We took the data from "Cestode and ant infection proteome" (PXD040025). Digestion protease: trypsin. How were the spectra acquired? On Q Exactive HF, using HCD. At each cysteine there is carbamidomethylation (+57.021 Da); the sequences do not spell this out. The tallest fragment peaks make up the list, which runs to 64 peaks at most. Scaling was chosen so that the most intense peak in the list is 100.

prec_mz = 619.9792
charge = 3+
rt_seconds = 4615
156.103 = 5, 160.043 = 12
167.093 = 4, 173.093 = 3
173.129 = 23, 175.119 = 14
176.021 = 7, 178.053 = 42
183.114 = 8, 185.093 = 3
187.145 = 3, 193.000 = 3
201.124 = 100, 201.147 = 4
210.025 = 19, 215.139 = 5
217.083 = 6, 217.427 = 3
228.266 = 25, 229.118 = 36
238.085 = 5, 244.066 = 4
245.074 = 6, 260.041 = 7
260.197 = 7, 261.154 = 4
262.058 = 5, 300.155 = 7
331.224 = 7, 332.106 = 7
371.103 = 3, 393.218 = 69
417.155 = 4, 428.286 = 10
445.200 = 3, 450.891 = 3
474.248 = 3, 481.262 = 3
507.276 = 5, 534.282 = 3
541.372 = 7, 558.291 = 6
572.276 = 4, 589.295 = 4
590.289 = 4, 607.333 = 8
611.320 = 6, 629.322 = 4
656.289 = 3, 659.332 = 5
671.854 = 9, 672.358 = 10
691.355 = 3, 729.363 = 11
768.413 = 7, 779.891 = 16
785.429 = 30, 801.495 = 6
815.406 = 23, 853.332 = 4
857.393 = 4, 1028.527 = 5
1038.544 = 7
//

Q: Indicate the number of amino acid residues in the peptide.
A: Residue count: 16.

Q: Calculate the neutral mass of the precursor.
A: The m/z less the proton mass (1.00728), all multiplied by 3, is 1856.916 Da.

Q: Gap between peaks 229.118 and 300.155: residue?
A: Delta = 71.037; match: alanine (A) (residue mass 71.037).

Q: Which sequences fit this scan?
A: DLATDESIIDPVEERR
Estimated confidence: 0.99

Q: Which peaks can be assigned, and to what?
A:
ion	m/z
AT internal	173.093
y1	175.119
a2	201.124
TD internal	217.083
b2	229.118
b3	300.155
y2	331.224
y6(2+)	393.218
y8(2+)	507.276
y4-NH3	572.276
y10(2+)	607.333
PVEER internal	611.320
y11(2+)	671.854
y11(2+) 13C	672.358
y12(2+)	729.363
y6-NH3	768.413
y13(2+)	779.891
y6	785.429
y14(2+)	815.406

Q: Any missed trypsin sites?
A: 1 skipped, after R15.

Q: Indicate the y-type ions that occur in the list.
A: y1, y2, y6, y8, y10, y11, y12, y13 and y14.

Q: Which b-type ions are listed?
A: b2 and b3.

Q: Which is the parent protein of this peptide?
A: Moesin/ezrin/radixin homolog 1 (LOC112461695, A0A6J1QK63, Temnothorax curvispinosus), residues 492 to 507; number of other genes with the same peptide: 1.